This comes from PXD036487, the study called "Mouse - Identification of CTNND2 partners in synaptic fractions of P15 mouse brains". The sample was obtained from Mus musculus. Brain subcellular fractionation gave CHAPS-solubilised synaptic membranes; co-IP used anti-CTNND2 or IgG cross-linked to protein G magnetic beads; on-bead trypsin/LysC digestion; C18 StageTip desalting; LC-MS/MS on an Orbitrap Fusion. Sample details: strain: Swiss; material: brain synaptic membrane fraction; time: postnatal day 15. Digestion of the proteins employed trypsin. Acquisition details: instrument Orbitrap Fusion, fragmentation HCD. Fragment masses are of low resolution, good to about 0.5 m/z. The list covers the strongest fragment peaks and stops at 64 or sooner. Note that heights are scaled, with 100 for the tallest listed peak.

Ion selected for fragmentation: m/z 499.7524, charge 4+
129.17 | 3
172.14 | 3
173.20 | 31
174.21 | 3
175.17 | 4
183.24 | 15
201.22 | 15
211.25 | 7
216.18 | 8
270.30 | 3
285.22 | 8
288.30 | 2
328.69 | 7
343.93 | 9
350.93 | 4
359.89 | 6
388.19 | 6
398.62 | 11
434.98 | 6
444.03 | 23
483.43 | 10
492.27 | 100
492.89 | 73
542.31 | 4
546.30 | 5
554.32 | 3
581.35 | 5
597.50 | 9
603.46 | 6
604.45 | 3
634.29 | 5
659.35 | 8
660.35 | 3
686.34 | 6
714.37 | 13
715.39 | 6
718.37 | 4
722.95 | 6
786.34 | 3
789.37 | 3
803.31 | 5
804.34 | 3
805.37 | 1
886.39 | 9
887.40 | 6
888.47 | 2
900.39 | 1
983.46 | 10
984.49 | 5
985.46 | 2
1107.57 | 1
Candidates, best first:
#1 SLSQSQGDPLPPAHTGTFR	secure, 99%
Theoretical neutral mass: 1994.9810 Da; Backbone bonds with an ion: 10 of 18; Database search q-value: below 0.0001; Protein's organism: Mus musculus; Residues whose order the peaks leave open: S1-L2, Q4-D8, T15-F18
Peak assignments:
ion	m/z
y(1)	175.17
y(5)	581.35
y(6)	718.37
y(6) 2+	359.89
y(7)	789.37
y(8)	886.39
y(8) 2+	444.03
y(9)	983.46
y(9) 2+	492.27
y(11) 2+	597.50
y(11) 3+	398.62
b(2)	201.22
b(3)	288.30
b(8)	803.31
b(9)	900.39
y(9)-H2O 2+	483.43
b(2)-H2O	183.24
b(8)-NH3	786.34
a(2)	173.20
a(4)	388.19
b(8) 13C	804.34
y(8) 13C	887.40
y(9) 13C	984.49